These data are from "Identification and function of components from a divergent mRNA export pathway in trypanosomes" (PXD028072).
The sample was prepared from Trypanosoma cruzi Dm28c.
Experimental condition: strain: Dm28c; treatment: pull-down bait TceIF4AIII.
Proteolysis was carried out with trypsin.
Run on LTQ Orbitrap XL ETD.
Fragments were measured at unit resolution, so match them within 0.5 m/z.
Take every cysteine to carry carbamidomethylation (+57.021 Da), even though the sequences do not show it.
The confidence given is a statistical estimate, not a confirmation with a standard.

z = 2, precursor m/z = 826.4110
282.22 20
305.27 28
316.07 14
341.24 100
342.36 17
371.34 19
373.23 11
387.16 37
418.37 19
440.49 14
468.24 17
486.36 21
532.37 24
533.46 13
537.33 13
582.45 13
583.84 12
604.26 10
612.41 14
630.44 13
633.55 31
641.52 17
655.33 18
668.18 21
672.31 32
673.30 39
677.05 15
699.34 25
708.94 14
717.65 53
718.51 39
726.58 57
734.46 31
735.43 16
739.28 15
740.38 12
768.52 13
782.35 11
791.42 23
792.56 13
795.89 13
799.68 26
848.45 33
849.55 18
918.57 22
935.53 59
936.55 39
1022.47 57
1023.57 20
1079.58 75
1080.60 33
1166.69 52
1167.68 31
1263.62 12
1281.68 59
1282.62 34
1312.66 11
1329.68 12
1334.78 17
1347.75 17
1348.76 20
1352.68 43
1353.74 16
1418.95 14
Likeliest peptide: VTVADSGSSNTTNLASK - 99%
Modified residues: none
Chemical formula: C66H114N20O29
Calculated mass: 1650.8061 Da
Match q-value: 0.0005
Precursor neutral mass: 1650.807 Da
Order taken from the database: V1-T2, A15-K17
Annotated peaks: 282.22 -> b3-H2O | 305.27 -> y3 | 371.34 -> b4 | 418.37 -> y4 | 468.24 -> b5-H2O or y9++ | 486.36 -> b5 | 532.37 -> y5 | 583.84 -> y12++ | 612.41 -> b7-H2O | 630.44 -> b7 | 633.55 -> y6 | 641.52 -> y13++ | 677.05 -> y14++ | 699.34 -> b8-H2O | 726.58 -> y15++ | 734.46 -> y7 | 735.43 -> y7 M+1 | 848.45 -> y8 | 849.55 -> y8 M+1 | 918.57 -> b10 | 935.53 -> y9 | 936.55 -> y9 M+1 | 1022.47 -> y10 | 1023.57 -> y10 M+1 | 1079.58 -> y11 | 1080.60 -> y11 M+1 | 1166.69 -> y12 | 1167.68 -> y12 M+1 | 1263.62 -> y13-H2O | 1281.68 -> y13 | 1282.62 -> y13 M+1 | 1329.68 -> b14-H2O | 1347.75 -> b14 | 1352.68 -> y14 | 1353.74 -> y14 M+1